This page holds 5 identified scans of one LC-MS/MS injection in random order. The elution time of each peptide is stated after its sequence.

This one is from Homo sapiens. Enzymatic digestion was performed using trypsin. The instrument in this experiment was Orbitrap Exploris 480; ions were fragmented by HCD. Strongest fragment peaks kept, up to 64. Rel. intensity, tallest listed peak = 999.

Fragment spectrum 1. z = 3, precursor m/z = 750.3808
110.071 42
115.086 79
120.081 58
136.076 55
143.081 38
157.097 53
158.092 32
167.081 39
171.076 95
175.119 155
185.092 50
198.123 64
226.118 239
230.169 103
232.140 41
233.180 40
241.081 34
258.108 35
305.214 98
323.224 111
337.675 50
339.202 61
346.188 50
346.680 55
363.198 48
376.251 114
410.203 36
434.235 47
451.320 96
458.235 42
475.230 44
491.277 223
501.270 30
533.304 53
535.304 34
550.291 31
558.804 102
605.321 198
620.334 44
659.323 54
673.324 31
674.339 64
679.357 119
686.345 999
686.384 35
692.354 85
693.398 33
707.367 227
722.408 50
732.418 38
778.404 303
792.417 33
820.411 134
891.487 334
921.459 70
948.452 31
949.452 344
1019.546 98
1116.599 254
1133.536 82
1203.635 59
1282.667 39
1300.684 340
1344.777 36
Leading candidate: (+304.21)-AN(+0.98)NSQEPSPQLASSVASTR
Probability correct: 0.95
Explained peaks:
949.452 → b6
1300.684 → y13
891.487 → y9
778.404 → y8
1116.599 → y11
226.118 → PQ internal
707.367 → y7
491.277 → b2
605.321 → b3
175.119 → y1
820.411 → b5
376.251 → b1
558.804 → y11^2
305.214 → intact tag
1019.546 → y10
692.354 → b4
1133.536 → b8
921.459 → a6
674.339 → b4-18
198.123 → PQ-28 internal
339.202 → PQL internal
1203.635 → y12
533.304 → y5
157.097 → PS-28 internal
185.092 → PS internal
363.198 → y3
434.235 → y4
620.334 → y6
167.081 → PS-18 internal
1282.667 → y13-18
410.203 → PSPQ internal
258.108 → QE internal
792.417 → a5
158.092 → y1-17
550.291 → y11-17^2
501.270 → y10-18^2
Elution time: 57.4 minutes

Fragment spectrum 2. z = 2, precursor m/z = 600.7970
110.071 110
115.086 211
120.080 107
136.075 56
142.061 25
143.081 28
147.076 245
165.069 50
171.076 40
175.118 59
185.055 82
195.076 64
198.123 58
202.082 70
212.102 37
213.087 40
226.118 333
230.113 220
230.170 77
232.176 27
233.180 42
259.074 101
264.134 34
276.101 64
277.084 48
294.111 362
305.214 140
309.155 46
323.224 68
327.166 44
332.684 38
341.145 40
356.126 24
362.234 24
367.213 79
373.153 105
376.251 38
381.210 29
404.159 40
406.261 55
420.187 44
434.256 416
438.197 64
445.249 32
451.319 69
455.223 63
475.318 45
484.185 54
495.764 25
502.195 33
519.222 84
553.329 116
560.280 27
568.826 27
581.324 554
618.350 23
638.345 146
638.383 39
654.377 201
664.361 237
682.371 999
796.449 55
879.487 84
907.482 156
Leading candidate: (+304.21)-EFTPQM(+15.99)Q
Probability correct: 0.98
Explained peaks:
682.371 → b3
581.324 → b2
434.256 → b1
294.111 → y2
226.118 → PQ internal
147.076 → y1
664.361 → b3-18
230.113 → y2-64
654.377 → a3
907.482 → b5
305.214 → intact tag
553.329 → a2
120.080 → F immonium
373.153 → PQM(+15.99) internal
879.487 → a5
519.222 → y4
276.101 → y2-18
455.223 → y4-64
198.123 → PQ-28 internal
406.261 → a1
277.084 → y2-17
309.155 → TPQ-18 internal
327.166 → TPQ internal
404.159 → y3-18
502.195 → y4-17
Elution time: 52.1 minutes

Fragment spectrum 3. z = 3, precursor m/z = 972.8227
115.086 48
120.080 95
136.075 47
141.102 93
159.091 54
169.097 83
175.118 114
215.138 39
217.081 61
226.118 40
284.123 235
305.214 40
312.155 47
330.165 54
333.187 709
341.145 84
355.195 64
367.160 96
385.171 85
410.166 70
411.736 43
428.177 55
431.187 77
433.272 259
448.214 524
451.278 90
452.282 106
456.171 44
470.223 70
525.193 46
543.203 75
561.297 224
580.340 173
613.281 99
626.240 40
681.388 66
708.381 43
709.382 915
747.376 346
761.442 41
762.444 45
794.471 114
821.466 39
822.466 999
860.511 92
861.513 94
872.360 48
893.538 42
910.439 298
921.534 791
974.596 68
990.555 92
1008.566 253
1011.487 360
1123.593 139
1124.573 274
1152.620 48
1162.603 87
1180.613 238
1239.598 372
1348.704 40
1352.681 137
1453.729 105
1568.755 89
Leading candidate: (+304.21)-QFEIVSN(+0.98)GPADTLDLTYWIDGTR
Probability correct: 0.99
Explained peaks:
822.466 → b4
709.382 → b3
921.534 → b5
333.187 → y3
448.214 → y4
1239.598 → y10
1011.487 → y8
747.376 → y6
910.439 → y7
1124.573 → y9
433.272 → b1
1008.566 → b6
1180.613 → b8
284.123 → PAD internal
561.297 → y5
580.340 → b2
1123.593 → b7
1352.681 → y11
794.471 → a4
175.118 → y1
1453.729 → y12
613.281 → PADTLD internal
120.080 → F immonium
141.102 → PA-28 internal
990.555 → b6-18
1568.755 → y13
1162.603 → b8-18
385.171 → PADT internal
341.145 → N(+0.98)GPA internal
169.097 → PA internal
431.187 → y4-17
681.388 → a3
217.081 → DT internal
330.165 → DTL internal
159.091 → W immonium
1152.620 → a8
136.075 → Y immonium
312.155 → DTL-18 internal
893.538 → a5
305.214 → intact tag
226.118 → GPA internal
1348.704 → b10
215.138 → TL internal
Elution time: 105.2 minutes

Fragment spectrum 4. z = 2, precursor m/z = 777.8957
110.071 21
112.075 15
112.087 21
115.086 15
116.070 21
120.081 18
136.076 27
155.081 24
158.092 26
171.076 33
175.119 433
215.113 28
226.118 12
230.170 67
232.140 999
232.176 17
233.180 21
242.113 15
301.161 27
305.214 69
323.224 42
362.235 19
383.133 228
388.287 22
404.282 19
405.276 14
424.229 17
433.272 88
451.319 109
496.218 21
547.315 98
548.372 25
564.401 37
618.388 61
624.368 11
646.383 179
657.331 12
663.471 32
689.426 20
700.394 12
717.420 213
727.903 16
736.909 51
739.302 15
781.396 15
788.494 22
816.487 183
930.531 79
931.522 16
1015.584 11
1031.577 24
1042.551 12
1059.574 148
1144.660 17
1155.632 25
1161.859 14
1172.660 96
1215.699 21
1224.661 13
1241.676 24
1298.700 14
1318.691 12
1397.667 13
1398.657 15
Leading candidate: (+304.21)-QNVAVNELC(+47.98)GR
Probability correct: 0.90
Explained peaks:
232.140 → y2
175.119 → y1
383.133 → y3
717.420 → b4
816.487 → b5
646.383 → b3
1059.574 → b7
547.315 → b2
1172.660 → b8
433.272 → b1
930.531 → b6
305.214 → intact tag
618.388 → a3
215.113 → y2-17
158.092 → y1-17
1155.632 → b8-17
1031.577 → a7
788.494 → a5
112.087 → R-17 immonium
496.218 → y4
689.426 → a4
1144.660 → a8
739.302 → y6
405.276 → a1
700.394 → b4-17
1042.551 → b7-17
Elution time: 57.6 minutes

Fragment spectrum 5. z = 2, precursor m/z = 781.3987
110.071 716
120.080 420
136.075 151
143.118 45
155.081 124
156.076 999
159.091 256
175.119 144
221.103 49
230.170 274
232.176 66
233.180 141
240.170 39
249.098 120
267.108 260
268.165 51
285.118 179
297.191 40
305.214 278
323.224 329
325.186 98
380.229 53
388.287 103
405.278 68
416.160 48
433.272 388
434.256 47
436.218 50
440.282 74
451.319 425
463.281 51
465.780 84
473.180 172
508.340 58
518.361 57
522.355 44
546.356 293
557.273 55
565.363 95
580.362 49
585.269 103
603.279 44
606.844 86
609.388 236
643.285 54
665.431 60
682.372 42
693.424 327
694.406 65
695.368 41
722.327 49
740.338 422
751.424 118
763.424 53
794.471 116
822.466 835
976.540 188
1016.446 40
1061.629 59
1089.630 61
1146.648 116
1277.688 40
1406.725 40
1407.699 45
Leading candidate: (+304.21)-QIFEPGLGMEH
Probability correct: 0.99
Explained peaks:
156.076 → y1
822.466 → b4
110.071 → H immonium
740.338 → y7
120.080 → F immonium
433.272 → b1
693.424 → b3
546.356 → b2
305.214 → intact tag
267.108 → y2-18
976.540 → b6
285.118 → y2
473.180 → y4
155.081 → PG internal
1146.648 → b8
794.471 → a4
585.269 → PGLGME internal
325.186 → PGLG internal
405.278 → a1
1089.630 → b7
665.431 → a3
1061.629 → a7
518.361 → a2
643.285 → y6
268.165 → PGL internal
722.327 → y7-18
416.160 → y3
1016.446 → y9
1406.725 → b10
1277.688 → b9
Elution time: 82.3 minutes